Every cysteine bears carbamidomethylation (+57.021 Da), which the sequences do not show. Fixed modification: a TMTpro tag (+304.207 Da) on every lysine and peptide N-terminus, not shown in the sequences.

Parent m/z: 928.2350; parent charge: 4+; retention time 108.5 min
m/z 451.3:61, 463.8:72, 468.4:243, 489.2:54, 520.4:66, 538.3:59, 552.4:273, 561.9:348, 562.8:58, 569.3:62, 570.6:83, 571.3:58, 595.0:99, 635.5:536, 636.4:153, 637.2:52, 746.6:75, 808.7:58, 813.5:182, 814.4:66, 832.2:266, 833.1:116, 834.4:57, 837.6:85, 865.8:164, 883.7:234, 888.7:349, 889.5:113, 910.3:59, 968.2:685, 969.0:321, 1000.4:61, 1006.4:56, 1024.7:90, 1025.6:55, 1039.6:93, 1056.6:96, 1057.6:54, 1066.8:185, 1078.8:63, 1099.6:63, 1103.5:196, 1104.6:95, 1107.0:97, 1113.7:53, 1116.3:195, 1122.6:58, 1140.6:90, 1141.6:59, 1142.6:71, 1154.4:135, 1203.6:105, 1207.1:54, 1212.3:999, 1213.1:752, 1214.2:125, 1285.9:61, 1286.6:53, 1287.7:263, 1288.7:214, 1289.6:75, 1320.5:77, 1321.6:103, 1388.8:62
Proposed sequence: TYPFLLTFPDYLPCSVM(ox)LQPAPQDSGK
Probability: 99%
Modified residues: oxidation on M17; Chemical formula: C159[13C]14H263N33[15N]4O48S2; Mass error: +1.1 ppm; Matched intensity: 43%; Cleavages seen: 12 of 26; Protein match: S-arrestin (SAG, P10523); Position in protein: 119-145; Neutral mass: 3708.911 Da; Peptide ends: one end was not made by the enzyme
Labelled peaks: 1212.3 = y19(2+) | 968.2 = y15(2+) | 888.7 = b12(2+) | 552.4 = y8(2+) | 1287.7 = b8 | 468.4 = y6(2+) | 1288.7 = b8+i | 1103.5 = y8 | 813.5 = b4 | 1104.6 = y8+i | 1039.6 = b6 | 1140.6 = b7 | 1024.7 = y16(2+) | 746.6 = y11(2+) | 814.4 = b4+i | 569.3 = b2 | 1285.9 = y20(2+) | 451.3 = y1 | 1141.6 = b7+i | 1122.6 = b7-H2O | 1006.4 = y7

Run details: Sample origin: Homo sapiens. Conditions of this sample: material: retina (macular punch inferior to fovea); mixed in multiplex: post-mortem interval 12 h and 18 h, 7 donors; fraction: high pH fraction 34% acetonitrile. The protease used was trypsin. The measurements used Orbitrap Eclipse as the mass spectrometer and CID for fragmentation. Fragment masses are of low resolution, good to about 0.5 m/z.